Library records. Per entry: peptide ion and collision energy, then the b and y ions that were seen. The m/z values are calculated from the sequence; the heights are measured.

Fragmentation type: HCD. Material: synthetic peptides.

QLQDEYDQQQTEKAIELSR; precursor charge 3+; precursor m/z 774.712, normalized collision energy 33
175.119|37 (y1), 242.150|49 (b2), 262.151|8 (y2)
375.235|52 (y3), 408.751|7 (y7++), 504.278|61 (y4)
617.362|51 (y5), 651.854|12 (y11++), 688.399|100 (y6)
715.884|48 (y12++), 773.397|91 (y13++), 816.494|58 (y7)
854.929|85 (y14++), 919.450|38 (y15++), 945.536|49 (y8)
976.963|87 (y16++), 1040.993|38 (y17++), 1046.584|68 (y9)
1097.535|8 (y18++), 1174.643|52 (y10), 1302.701|12 (y11)

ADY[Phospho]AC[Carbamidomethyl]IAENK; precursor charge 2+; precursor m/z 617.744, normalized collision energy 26
147.113|12 (y1), 187.071|26 (b2), 261.156|43 (y2)
390.198|30 (y3), 430.101|78 (b3), 461.235|100 (y4)
501.138|37 (b4), 524.712|11 (y8++), 574.320|43 (y5)
582.226|28 (y9++), 661.169|28 (b5), 734.350|67 (y6)
774.253|24 (b6), 805.387|60 (y7), 845.290|13 (b7)
974.333|10 (b8), 1048.417|55 (y8), 1088.375|3 (b9)
1163.444|4 (y9)

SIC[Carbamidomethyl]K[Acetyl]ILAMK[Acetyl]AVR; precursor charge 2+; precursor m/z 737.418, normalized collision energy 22
175.119|15 (y1), 201.123|3 (b2), 274.187|11 (y2)
345.224|17 (y3), 361.154|9 (b3), 515.330|22 (y4)
531.260|21 (b4), 637.360|100 (y10++), 644.344|26 (b5)
646.370|26 (y5), 717.408|55 (y6), 757.428|16 (b6)
828.465|16 (b7), 830.492|63 (y7), 943.576|31 (y8)
959.505|9 (b8), 1113.681|16 (y9), 1129.611|13 (b9)
1200.648|9 (b10), 1273.712|4 (y10), 1299.716|13 (b11)

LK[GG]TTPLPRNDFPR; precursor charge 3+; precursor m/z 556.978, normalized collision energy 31
175.119|2 (y1), 356.229|4 (b2), 419.240|13 (y3)
451.236|2 (y7++), 457.277|2 (b3), 556.304|19 (y9++)
558.325|1 (b4), 606.828|16 (y10++), 625.846|1 (b10++)
657.352|100 (y11++), 778.421|23 (y12++)